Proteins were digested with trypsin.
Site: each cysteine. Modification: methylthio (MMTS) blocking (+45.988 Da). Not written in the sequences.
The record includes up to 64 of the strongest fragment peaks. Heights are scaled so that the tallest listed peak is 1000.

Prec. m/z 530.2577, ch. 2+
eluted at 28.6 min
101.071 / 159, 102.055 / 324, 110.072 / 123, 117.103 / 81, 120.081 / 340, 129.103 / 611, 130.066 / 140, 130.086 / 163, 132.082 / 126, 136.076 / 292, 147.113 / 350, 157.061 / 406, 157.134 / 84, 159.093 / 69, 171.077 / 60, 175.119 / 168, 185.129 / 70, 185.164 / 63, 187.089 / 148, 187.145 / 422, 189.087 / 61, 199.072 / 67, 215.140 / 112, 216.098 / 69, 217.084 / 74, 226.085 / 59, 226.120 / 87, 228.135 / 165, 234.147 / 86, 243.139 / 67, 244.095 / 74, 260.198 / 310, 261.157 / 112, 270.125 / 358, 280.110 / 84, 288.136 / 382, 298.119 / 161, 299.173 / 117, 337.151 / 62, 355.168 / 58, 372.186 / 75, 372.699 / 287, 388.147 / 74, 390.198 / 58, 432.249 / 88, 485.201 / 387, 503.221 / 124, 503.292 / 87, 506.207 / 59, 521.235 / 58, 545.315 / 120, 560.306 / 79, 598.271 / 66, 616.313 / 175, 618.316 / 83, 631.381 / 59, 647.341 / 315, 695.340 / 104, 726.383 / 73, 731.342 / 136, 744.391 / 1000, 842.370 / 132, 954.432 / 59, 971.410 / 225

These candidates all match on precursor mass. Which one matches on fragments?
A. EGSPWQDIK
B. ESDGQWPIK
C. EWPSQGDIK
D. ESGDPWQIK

Choose C, EWPSQGDIK.

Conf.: firm
Peak assignments: imm Q at 101.071 | a1 at 102.055 | y1-H2O at 129.103 | y1-NH3 at 130.086 | y1 at 147.113 | imm W at 159.093 | y2 at 260.198 | a2 at 288.136 | b2-H2O at 298.119 | y7^2 at 372.699 | int SQGD at 388.147 | y4 at 432.249 | int PSQGD at 485.201 | y5 at 560.306 | y6 at 647.341 | y7-H2O at 726.383 | y7 at 744.391